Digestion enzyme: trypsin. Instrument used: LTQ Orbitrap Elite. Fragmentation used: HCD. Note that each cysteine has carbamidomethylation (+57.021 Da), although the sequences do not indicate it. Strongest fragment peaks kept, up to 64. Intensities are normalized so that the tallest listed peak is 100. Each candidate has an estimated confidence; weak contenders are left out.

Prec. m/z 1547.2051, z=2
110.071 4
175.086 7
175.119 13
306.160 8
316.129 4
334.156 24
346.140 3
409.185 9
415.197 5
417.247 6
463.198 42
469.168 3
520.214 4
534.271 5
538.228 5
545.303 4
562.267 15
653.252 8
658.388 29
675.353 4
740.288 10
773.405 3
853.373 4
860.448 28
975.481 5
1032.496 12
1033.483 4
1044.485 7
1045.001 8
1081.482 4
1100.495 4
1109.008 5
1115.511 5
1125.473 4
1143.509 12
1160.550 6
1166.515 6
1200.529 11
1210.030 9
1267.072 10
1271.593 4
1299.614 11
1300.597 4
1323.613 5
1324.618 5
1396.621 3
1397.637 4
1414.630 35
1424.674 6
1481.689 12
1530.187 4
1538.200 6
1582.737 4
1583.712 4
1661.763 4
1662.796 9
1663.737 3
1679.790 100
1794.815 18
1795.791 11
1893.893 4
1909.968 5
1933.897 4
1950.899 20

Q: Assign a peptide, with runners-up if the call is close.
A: FWEVISDEHGVDPTGTYQGDSDLQLER
Estimated probability: 99%

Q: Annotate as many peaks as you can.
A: {"110.071": "imm H", "175.119": "y1", "306.160": "a2", "316.129": "internal WE", "334.156": "b2", "409.185": "internal HGVD", "415.197": "internal WEV", "417.247": "y3", "463.198": "b3", "469.168": "internal SDEH", "534.271": "a4", "545.303": "y4", "562.267": "b4", "658.388": "y5", "675.353": "b5", "773.405": "y6", "860.448": "y7", "975.481": "y8", "1032.496": "y9", "1044.485": "y19++", "1100.495": "y20-NH3++", "1109.008": "y20++", "1115.511": "a9", "1143.509": "b9", "1160.550": "y10", "1166.515": "y21++", "1200.529": "b10", "1210.030": "y22++", "1299.614": "b11", "1323.613": "y11", "1324.618": "y11 M+1", "1396.621": "b12-H2O", "1414.630": "b12", "1424.674": "y12", "1481.689": "y13", "1538.200": "precursor-H2O++", "1582.737": "y14", "1661.763": "y15-H2O", "1679.790": "y15", "1794.815": "y16", "1893.893": "y17", "1933.897": "b17", "1950.899": "y18"}

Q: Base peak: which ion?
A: The ion observed at m/z 1679.790 is y15. It represents the last 15 residues (PTGTYQGDSDLQLER), charge 1+.

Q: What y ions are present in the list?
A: y1, y3, y4, y5, y6, y7, y8, y9, y10, y11, y12, y13, y14, y15, y16, y17, y18, y19, y20, y21 and y22.

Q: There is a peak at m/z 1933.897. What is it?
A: Peak m/z 1933.897 -> b17: the first 17 residues (FWEVISDEHGVDPTGTY), charge 1+.